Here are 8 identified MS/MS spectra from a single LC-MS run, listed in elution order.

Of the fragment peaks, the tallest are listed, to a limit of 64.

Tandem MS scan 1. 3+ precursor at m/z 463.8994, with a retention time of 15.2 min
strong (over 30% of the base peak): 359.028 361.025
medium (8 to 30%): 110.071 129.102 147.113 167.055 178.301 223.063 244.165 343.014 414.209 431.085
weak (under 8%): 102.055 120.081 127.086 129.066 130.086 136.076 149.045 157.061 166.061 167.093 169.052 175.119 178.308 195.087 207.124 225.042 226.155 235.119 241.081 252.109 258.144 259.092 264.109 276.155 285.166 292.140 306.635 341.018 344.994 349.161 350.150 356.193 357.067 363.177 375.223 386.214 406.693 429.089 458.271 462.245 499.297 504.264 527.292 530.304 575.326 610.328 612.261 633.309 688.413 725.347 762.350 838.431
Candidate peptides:
#1 RAGELTEEEVEK (0.90)
Modified residues: none | Mass error: -1.4 ppm | Bonds covered: 9 of 11
Interpreted peaks: immonium E (102.055), y1-H2O (129.102), y1-NH3 (130.086), y1 (147.113), y2-H2O (258.144), y2 (276.155), b3 (285.166), y3 (375.223), a4 (386.214), b4 (414.209), a5 (499.297), y4 (504.264), b5 (527.292), b6-H2O (610.328), y5 (633.309), y6 (762.350)

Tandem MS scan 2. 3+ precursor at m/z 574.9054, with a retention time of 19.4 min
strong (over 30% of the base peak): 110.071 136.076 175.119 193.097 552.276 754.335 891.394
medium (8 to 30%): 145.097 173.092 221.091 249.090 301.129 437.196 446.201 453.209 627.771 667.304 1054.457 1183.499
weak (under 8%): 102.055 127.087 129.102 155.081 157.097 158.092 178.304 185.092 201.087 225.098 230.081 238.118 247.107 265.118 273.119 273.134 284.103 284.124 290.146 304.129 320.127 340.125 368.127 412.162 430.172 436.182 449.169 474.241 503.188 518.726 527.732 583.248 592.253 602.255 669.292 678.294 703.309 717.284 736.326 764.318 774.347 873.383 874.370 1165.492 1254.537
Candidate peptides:
#1 GYM[Oxidation]TAEYHSDVYDR (0.99)
Modified residues: oxidation on M3 | Mass error: -2.8 ppm | Bonds covered: 12 of 13 | Organism: Scylla paramamosain
Interpreted peaks: immonium E (102.055), immonium H (110.071), immonium Y (136.076), internal-TA-CO (145.097), internal-TA-H2O (155.081), y1-NH3 (158.092), internal-TA (173.092), y1 (175.119), a2 (193.097), internal-AE (201.087), b2 (221.091), internal-HS (225.098), internal-M[Oxidation]T (249.090), y2-NH3 (273.119), internal-YH-CO (273.134), y2 (290.146), internal-YH (301.129), b3-CH4SO (304.129), internal-M[Oxidation]TA (320.127), internal-HSD (340.125), b3 (368.127), internal-EYH-H2O (412.162), internal-EYH (430.172), y3-NH3 (436.182), y7-H2O++ (437.196), y7++ (446.201), internal-M[Oxidation]TAE (449.169), y3 (453.209), internal-YHSD (503.188), y8-H2O++ (518.726), y8++ (527.732), y4 (552.276), y9-H2O++ (583.248), y9++ (592.253), y10++ (627.771), y5 (667.304), y11-H2O++ (669.292), y11++ (678.294), b12++ (717.284), y6-H2O (736.326), y6 (754.335), y7-H2O (873.383), y7-NH3 (874.370), y7 (891.394), y8 (1054.457), y9-H2O (1165.492), y9 (1183.499), y10 (1254.537)

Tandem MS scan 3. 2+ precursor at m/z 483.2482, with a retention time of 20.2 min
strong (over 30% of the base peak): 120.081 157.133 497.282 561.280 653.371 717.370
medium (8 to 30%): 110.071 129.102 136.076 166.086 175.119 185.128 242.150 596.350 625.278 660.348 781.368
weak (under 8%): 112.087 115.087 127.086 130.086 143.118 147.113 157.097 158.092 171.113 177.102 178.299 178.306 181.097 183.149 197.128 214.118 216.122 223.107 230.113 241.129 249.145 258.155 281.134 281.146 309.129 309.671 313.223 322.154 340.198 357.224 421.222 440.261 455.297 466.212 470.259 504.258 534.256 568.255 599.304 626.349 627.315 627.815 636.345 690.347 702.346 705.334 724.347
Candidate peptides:
#1 ALGVGM[Oxidation]VM[Oxidation]R (0.99)
Modified residues: oxidation on M6 and oxidation on M8 | Mass error: -1.6 ppm | Bonds covered: 7 of 8 | Organism: Scylla paramamosain
Interpreted peaks: immonium R-NH3 (112.087), a2 (157.133), y1-NH3 (158.092), y1 (175.119), b2 (185.128), internal-GVG (214.118), b3 (242.150), y2-CH4SO (258.155), y2 (322.154), y3-CH4SO (357.224), y3 (421.222), y4-CH4SO (504.258), y5-CH4SO (561.280), y4 (568.255), y5 (625.278), y6-CH4SO (660.348), y7-CH4SO (717.370), y6 (724.347), y7 (781.368)

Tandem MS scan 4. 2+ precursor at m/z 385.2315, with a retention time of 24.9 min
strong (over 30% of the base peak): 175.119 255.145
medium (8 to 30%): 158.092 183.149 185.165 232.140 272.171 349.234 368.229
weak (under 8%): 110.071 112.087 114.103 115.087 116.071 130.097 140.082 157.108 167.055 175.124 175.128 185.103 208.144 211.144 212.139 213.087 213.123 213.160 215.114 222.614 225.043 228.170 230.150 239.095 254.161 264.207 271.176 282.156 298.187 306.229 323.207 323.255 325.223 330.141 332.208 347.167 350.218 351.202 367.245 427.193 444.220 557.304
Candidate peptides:
#1 VLLPDGR (0.95)
Modified residues: none | Mass error: -1.2 ppm | Bonds covered: 5 of 6
Interpreted peaks: immonium R-NH3 (112.087), y1-H2O (157.108), y1-NH3 (158.092), y1 (175.119), internal-LP-CO (183.149), a2 (185.165), internal-LP (211.144), internal-PD (213.087), b2 (213.160), y2-NH3 (215.114), y4++ (222.614), y2 (232.140), y3-NH3 (330.141), y3 (347.167), y4-NH3 (427.193), y4 (444.220), y5 (557.304)

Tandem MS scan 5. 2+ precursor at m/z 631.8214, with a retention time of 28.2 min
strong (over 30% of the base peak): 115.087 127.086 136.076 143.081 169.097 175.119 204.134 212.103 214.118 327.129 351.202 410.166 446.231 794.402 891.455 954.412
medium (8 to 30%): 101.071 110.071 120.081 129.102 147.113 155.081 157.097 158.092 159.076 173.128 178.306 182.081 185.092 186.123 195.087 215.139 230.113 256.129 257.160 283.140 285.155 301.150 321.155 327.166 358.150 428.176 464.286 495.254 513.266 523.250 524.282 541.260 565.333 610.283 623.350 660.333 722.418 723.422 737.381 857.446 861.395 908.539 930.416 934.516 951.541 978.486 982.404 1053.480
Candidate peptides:
#1 AAAASPGGDTIFGK (0.99)
Modified residues: none | Mass error: -1.6 ppm | Bonds covered: 11 of 13 | Organism: Scylla paramamosain
Interpreted peaks: a2 (115.087), immonium F (120.081), y1-H2O (129.102), b2 (143.081), y1 (147.113), a3 (186.123), y2 (204.134), internal-PGG (212.103), b3 (214.118), internal-AAS (230.113), internal-ASP (256.129), a4 (257.160), b4 (285.155), internal-AAAS (301.150), internal-PGGD (327.129), internal-AASP (327.166), y3 (351.202), internal-PGGDT (428.176), y9++ (446.231), y4 (464.286), internal-PGGDTI (541.260), y5 (565.333), y7 (737.381), y8 (794.402), y9 (891.455), y10 (978.486)

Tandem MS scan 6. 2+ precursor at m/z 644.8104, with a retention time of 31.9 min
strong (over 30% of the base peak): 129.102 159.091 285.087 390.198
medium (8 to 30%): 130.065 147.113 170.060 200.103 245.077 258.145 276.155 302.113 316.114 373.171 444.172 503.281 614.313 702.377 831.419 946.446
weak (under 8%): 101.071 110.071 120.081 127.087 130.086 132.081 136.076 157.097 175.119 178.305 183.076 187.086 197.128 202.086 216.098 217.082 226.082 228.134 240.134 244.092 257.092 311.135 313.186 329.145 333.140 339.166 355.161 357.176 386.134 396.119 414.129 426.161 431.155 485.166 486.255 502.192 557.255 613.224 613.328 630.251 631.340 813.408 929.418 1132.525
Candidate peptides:
#1 GVWDEAQINEK (0.99)
Modified residues: none | Mass error: -2.5 ppm | Bonds covered: 9 of 10 | Organism: Scylla paramamosain
Interpreted peaks: immonium Q (101.071), a2 (129.102), y1-NH3 (130.086), y1 (147.113), b2 (157.097), immonium W (159.091), internal-AQ (200.103), internal-NE-CO (216.098), internal-DE-CO (217.082), internal-NE-H2O (226.082), internal-IN (228.134), internal-NE (244.092), internal-DE (245.077), y2-H2O (258.145), y2 (276.155), internal-WD (302.113), internal-EAQ-H2O (311.135), internal-AQI (313.186), internal-DEA (316.114), internal-EAQ (329.145), internal-INE-H2O (339.166), internal-INE (357.176), y3-NH3 (373.171), y3 (390.198), internal-WDE (431.155), internal-DEAQ (444.172), y4-NH3 (486.255), internal-WDEA (502.192), y4 (503.281), y5-H2O (613.328), y5-NH3 (614.313), y5 (631.340), y6 (702.377), y7-H2O (813.408), y7 (831.419), y8-NH3 (929.418), y8 (946.446), y9 (1132.525)

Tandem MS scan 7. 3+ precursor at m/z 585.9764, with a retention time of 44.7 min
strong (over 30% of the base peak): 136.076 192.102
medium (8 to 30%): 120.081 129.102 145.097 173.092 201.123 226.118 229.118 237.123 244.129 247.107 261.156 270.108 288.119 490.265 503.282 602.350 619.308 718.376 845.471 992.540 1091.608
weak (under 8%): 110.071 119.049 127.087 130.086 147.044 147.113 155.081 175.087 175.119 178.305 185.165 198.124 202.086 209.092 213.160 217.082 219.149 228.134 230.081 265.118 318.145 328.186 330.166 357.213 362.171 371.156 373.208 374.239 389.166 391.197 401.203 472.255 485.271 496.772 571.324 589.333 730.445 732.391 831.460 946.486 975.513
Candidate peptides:
#1 YTATDIVFDKVEINK (0.99)
Modified residues: none | Mass error: -1.0 ppm | Bonds covered: 10 of 14
Interpreted peaks: immonium F (120.081), y1-H2O (129.102), y1-NH3 (130.086), immonium Y (136.076), internal-TA-CO (145.097), y1 (147.113), internal-TA-H2O (155.081), internal-TA (173.092), internal-IV-CO (185.165), internal-DI-CO (201.123), internal-IV (213.160), internal-TD (217.082), internal-IN (228.134), internal-DI (229.118), a2 (237.123), y2-NH3 (244.129), b2-H2O (247.107), y2 (261.156), b2 (265.118), internal-ATD-H2O (270.108), internal-ATD (288.119), b3-H2O (318.145), internal-DIV (328.186), internal-TDI (330.166), y3-NH3 (357.213), internal-VFD (362.171), y3 (374.239), internal-TATD (389.166), internal-FDK (391.197), internal-ATDI (401.203), y4-H2O (485.271), internal-VFDK (490.265), y8++ (496.772), y4 (503.282), y5 (602.350), y6 (730.445), y7 (845.471), y8-NH3 (975.513), y8 (992.540), y9 (1091.608)

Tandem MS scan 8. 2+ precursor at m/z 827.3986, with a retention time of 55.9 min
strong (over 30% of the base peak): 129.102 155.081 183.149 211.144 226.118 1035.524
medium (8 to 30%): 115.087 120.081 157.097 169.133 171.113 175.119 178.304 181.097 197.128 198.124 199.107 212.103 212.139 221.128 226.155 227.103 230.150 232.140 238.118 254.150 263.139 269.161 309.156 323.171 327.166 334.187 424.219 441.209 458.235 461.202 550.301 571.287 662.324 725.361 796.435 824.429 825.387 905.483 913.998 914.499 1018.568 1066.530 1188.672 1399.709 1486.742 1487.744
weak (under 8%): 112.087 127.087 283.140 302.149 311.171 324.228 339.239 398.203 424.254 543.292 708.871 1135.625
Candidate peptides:
#1 TGPTFDPLYGFPEGR (0.90)
Modified residues: none | Mass error: -0.5 ppm | Bonds covered: 6 of 14 | Organism: Scylla paramamosain
Interpreted peaks: immonium R-NH3 (112.087), immonium F (120.081), y1 (175.119), y2 (232.140), b3-H2O (238.118), internal-GFP (302.149), y4-NH3 (441.209), y4 (458.235), internal-PTFD (461.202), y6 (662.324), y7 (825.387), y9 (1035.524)

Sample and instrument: The material is from Scylla paramamosain. Digestion: trypsin. How were the spectra acquired? On Orbitrap Fusion Lumos, using HCD.